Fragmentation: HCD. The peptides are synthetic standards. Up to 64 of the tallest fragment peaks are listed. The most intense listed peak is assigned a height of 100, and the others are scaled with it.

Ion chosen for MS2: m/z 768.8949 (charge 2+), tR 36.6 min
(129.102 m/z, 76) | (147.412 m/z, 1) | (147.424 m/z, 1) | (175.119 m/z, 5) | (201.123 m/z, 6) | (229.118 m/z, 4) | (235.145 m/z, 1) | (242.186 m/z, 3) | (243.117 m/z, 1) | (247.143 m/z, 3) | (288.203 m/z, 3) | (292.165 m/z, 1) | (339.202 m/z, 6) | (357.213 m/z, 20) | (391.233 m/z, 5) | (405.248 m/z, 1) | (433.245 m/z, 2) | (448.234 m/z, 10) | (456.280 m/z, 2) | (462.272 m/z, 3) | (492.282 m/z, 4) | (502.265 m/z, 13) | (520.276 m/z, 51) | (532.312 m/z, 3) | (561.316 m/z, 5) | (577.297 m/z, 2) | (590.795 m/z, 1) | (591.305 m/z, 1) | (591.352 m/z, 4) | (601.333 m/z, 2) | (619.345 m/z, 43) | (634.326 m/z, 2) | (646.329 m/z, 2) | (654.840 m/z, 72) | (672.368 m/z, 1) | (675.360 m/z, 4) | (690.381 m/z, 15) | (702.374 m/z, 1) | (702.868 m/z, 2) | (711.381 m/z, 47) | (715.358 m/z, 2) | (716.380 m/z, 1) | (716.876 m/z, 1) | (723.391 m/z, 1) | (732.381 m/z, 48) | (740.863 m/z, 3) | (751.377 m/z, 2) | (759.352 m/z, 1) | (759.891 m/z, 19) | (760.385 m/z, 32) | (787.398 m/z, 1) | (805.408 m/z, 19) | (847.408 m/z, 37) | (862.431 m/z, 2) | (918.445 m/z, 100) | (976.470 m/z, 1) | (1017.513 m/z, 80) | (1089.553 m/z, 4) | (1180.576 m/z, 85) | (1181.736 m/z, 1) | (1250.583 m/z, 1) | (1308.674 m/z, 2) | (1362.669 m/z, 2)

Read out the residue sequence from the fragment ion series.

Precursor neutral mass is 1535.775 Da (m/z 768.8949, charge state 2+).

The y series goes from the C-terminus, and its starting value is water plus a proton (19.018):
y1 175.119: +156.101 = R
y2 288.203: +113.084 = L/I
y3 448.234: +160.031 = C(+57.02)
y4 561.316: +113.082 = L/I
y5 675.360: +114.044 = N
y6 732.381: +57.021 = G
y7 847.408: +115.027 = D
y8 918.445: +71.037 = A
y9 1017.513: +99.068 = V
y10 1180.576: +163.063 = Y
y11 1308.674: +128.098 = K
Going from the last y ion to the whole peptide (MH+): 228.11 = maybe D + L/I, or E + V, or M + P; order not shown

b ions read from the N-terminal end; the starting point is a proton (1.007):
b2 229.118: +228.111 = maybe D + L/I, or E + V, or M + P; order not shown
b3 357.213: +128.095 = K
b4 520.276: +163.063 = Y
b5 619.345: +99.069 = V
b6 690.381: +71.036 = A
b7 805.408: +115.027 = D
b8 862.431: +57.023 = G
b9 976.470: +114.039 = N
b10 1089.553: +113.083 = L/I
b12 1362.669: +273.116 = maybe C(+57.02) + L/I, or S + W; order not shown
From the last b ion up to MH+ less water: 156.10 = R

Reading, N- to C-terminus: (228.111 Da)KYVADGNLC[+57.0215]LR (unresolved stretches are given as masses). L is written for L/I.

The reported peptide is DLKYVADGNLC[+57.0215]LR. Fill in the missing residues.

DL weighs 228.111, for the gap of 228.111.
Calculated mass 1535.777 Da; observed 1535.775 Da.

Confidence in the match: almost certain, 99%
Peak labels: y1 175.119; a2 201.123; b2 229.118; internal LK 242.186; y2 288.203; internal KY 292.165; b3-H2O 339.202; b3 357.213; internal KYV 391.233; internal LKY 405.248; y3 448.234; internal KYVA 462.272; a4 492.282; b4-H2O 502.265; b4 520.276; y4 561.316; y10(2+) 590.795; a5 591.352; b5-H2O 601.333; b5 619.345; y11-NH3(2+) 646.329; y11(2+) 654.840; b6-H2O 672.368; y5 675.360; b6 690.381; y12-H2O(2+) 702.374; y12-NH3(2+) 702.868; y12(2+) 711.381; y6-NH3 715.358; y6 732.381; precursor-H2O(2+) 759.891; precursor-NH3(2+) 760.385; b7-H2O 787.398; b7 805.408; y7 847.408; b8 862.431; y8 918.445; b9 976.470; y9 1017.513; b10 1089.553; y10 1180.576; y11 1308.674; b12 1362.669